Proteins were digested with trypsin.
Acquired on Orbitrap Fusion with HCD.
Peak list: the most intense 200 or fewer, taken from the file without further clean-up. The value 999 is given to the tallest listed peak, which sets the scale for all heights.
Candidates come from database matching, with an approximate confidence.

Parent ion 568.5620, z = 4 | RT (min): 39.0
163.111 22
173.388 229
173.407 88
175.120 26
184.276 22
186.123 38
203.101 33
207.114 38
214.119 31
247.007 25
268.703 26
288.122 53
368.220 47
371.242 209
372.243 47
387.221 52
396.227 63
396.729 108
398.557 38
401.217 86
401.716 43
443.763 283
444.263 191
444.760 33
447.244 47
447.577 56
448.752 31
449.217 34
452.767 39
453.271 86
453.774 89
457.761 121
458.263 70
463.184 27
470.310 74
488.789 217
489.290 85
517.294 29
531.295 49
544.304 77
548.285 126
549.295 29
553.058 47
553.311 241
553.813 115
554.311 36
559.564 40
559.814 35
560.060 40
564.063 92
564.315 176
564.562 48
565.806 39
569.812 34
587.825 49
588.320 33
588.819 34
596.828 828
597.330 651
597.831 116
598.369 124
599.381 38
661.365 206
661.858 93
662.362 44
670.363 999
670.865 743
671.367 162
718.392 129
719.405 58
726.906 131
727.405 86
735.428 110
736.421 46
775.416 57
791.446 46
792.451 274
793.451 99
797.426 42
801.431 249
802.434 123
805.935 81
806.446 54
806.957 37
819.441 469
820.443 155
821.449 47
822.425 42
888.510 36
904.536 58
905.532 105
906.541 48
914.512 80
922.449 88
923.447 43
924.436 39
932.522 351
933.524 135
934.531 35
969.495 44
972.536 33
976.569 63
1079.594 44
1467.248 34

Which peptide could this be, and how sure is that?
YREVLGTLFSEALGHQVPVR (99%)

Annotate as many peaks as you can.
175.120 is y1, 371.242 is y3, 186.123 is y3²⁺, 470.310 is y4, 598.369 is y5, 735.428 is y6, 368.220 is y6²⁺, 792.451 is y7, 396.729 is y7²⁺, 905.532 is y8, 453.271 is y8²⁺, 976.569 is y9, 488.789 is y9²⁺, 553.311 is y10²⁺, 596.828 is y11²⁺, 670.363 is y12²⁺, 447.244 is y12³⁺, 726.906 is y13²⁺, 805.935 is y15²⁺, 449.217 is b3, 548.285 is b4, 661.365 is b5, 718.392 is b6, 819.441 is b7, 932.522 is b8, 1079.594 is b9, 775.416 is y7-NH3, 888.510 is y8-NH3, 544.304 is y10-H2O²⁺, 587.825 is y11-H2O²⁺, 797.426 is y15-NH3²⁺, 801.431 is b7-H2O, 401.217 is b7-H2O²⁺, 914.512 is b8-H2O, 457.761 is b8-H2O²⁺, 531.295 is b9-H2O²⁺, 791.446 is a7, 564.063 is precursor-H2O⁴⁺, 288.122 is int. SEA, 372.243 is y3 13C, 401.716 is b7-H2O²⁺ 13C, 447.577 is y12³⁺ 13C, 453.774 is y8²⁺ 13C, 458.263 is b8-H2O²⁺ 13C, 489.290 is y9²⁺ 13C, 553.813 is y10²⁺ 13C, 554.311 is y10²⁺ 13C2, 564.315 is precursor-H2O⁴⁺ 13C, 564.562 is precursor-H2O⁴⁺ 13C2, 597.330 is y11²⁺ 13C, 597.831 is y11²⁺ 13C2, 662.362 is b5 13C, 670.865 is y12²⁺ 13C, 671.367 is y12²⁺ 13C2, 727.405 is y13²⁺ 13C, 793.451 is y7 13C, 802.434 is b7-H2O 13C, 820.443 is b7 13C, 821.449 is b7 13C2, 906.541 is y8 13C, 933.524 is b8 13C, 934.531 is b8 13C2

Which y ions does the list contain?
y1, y3, y4, y5, y6, y7, y8, y9, y10, y11, y12, y13 and y15.

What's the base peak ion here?
m/z 670.363 corresponds to y12²⁺, i.e. the last 12 residues (FSEALGHQVPVR), charge 2+.